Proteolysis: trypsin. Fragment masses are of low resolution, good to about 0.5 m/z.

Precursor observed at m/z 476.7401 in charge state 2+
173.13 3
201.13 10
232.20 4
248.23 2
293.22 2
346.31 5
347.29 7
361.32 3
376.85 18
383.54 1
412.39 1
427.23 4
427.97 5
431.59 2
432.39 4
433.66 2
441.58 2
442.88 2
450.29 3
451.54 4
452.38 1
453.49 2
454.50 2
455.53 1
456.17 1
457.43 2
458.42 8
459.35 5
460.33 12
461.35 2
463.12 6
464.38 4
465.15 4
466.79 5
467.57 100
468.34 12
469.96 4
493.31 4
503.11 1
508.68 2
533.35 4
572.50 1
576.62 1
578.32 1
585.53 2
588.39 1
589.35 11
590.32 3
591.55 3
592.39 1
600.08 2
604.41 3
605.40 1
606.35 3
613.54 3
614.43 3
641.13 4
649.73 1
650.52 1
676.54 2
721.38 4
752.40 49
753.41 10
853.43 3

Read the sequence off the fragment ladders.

The precursor ion at m/z 476.7401 carries charge 2+, so its neutral mass is 951.466 Da.

y series, read from the C-terminus, starting from water plus a proton (19.018):
y2 232.20: +213.18 = possibly G + R, or N + V
y3 347.29: +115.09 = D
y4 460.33: +113.04 = L/I
y5 589.35: +129.02 = E
y6 752.40: +163.05 = Y
y7 853.43: +101.03 = T
From: last y ion; to: whole peptide (MH+); difference: 99.04 = V

b-ion series, N-terminus onward, starting at 1.007 (a proton):
b2 201.13: +200.12 = possibly A + E, or C + P, or L/I + S, or T + V
b4 493.31: +292.18 = possibly E + Y
b5 606.35: +113.04 = L/I
b6 721.38: +115.03 = D
Taking water and the last b ion from MH+ leaves 213.08 = possibly G + R, or N + V

These steps get as far as VTYELD<gap 213.18>, leaving the gaps open. L = Leu or Ile.

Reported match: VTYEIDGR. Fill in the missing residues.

213.18 = GR (calculated 213.123)
The whole peptide comes to 951.466 Da, against 951.466 measured.

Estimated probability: 0.99
Annotation: 173.13 -> a2 | 201.13 -> b2 | 232.20 -> y2 | 346.31 -> b3-H2O | 347.29 -> y3 | 376.85 -> y6²⁺ | 427.23 -> y7²⁺ | 460.33 -> y4 | 461.35 -> y4 iso1 | 467.57 -> p-H2O²⁺ | 493.31 -> b4 | 589.35 -> y5 | 590.32 -> y5 iso1 | 606.35 -> b5 | 721.38 -> b6 | 752.40 -> y6 | 753.41 -> y6 iso1 | 853.43 -> y7